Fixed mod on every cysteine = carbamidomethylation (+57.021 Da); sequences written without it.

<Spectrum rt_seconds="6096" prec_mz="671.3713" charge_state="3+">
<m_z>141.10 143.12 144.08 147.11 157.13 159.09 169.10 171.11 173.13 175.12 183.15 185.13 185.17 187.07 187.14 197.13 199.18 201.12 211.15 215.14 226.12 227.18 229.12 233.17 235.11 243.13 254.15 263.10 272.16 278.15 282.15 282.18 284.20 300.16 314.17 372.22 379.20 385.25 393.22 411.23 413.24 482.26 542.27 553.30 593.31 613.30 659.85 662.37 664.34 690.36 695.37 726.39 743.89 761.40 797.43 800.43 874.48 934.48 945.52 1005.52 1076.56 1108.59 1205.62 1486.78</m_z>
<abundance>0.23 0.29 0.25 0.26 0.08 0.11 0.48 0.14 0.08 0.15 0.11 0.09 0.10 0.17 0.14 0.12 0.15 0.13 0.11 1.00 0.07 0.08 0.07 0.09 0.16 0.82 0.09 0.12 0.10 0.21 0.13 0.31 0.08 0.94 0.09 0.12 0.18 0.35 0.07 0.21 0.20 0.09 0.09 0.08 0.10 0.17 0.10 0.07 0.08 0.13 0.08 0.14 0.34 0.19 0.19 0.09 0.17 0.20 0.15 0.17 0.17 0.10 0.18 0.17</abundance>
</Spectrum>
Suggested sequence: LEGIIPALEAAHAIAYTMK
P(correct): 99%
Competing matches: none
Mods: none; Elemental formula: C92H150N22O26S; Matched intensity: 76%; Bond coverage: 16 of 18; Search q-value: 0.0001; Measured neutral mass: 2011.092 Da
What each peak is: 215.14 a2, 300.16 b3, 243.13 b2, 169.10 int(PA), 385.25 a4, 743.89 y14 2+, 282.18 int(IPA), 143.12 int(GI-CO), 147.11 y1, 141.10 int(PA-CO), 411.23 int(PALE), 278.15 y2, 413.24 b4, 934.48 y8, 797.43 y7, 379.20 y3, 1486.78 y14, 187.07 int(EG), 1076.56 y10, 613.30 y5, 1005.52 y9, 235.11 int(AY), 199.18 int(II-CO), 171.11 int(GI), 726.39 y6, 282.15 b3-H2O, 183.15 int(IP-CO), 211.15 int(IP), 659.85 y12 2+, 272.16 a3, 482.26 int(PALEA), 314.17 int(ALE), 185.13 int(AL), 542.27 y4, 800.43 y15 2+, 695.37 y13 2+, 553.30 int(PALEAA), 284.20 int(GII), 227.18 int(II), 157.13 int(AL-CO), 393.22 int(AHAI)

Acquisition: Species in the dataset: Candidatus Kuenenia stuttgartensis and Candidatus Brocadia sapporoensis. The sample was digested using trypsin. The mass spectrometer used was Q Exactive, with HCD as the fragmentation method.